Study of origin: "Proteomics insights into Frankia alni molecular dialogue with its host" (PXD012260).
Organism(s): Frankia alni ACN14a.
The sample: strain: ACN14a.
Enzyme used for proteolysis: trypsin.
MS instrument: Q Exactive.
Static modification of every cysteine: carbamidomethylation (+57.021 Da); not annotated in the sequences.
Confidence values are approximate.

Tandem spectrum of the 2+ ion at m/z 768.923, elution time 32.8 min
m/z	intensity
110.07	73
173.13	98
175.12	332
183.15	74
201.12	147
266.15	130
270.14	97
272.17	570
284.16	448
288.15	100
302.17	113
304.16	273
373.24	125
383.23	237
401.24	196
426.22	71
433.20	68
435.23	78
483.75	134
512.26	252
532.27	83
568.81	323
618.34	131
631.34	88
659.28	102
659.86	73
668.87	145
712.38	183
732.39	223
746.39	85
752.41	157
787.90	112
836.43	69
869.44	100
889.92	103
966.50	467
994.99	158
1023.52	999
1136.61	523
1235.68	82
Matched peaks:
175.12 → y1+
304.16 → y2+
433.20 → y3+
532.27 → y4+
631.34 → y5+
732.39 → y6+
869.44 → y7+
435.23 → y7++
966.50 → y8+
483.75 → y8++
1023.52 → y9+
512.26 → y9++
1136.61 → y10+
568.81 → y10++
1235.68 → y11+
618.34 → y11++
668.87 → y12++
712.38 → y13++
201.12 → b2+
302.17 → b3+
401.24 → b4+
426.22 → y7-H2O++
659.86 → y12-H2O++
284.16 → b3-H2O+
383.23 → b4-H2O+
173.13 → a2+
373.24 → a4+
270.14 → int(STV-H2O)
288.15 → int(STV)
110.07 → Imm-H
Call: ISTVLGPHTVVEER
Estimated probability: 0.99
Molecular formula: C67H113N19O22 | Calculated monoisotopic mass: 1535.8308 Da | Source protein: Hemerythrin-like domain-containing protein (FRAAL6503, Q0RBQ8) | Position in protein: 49-62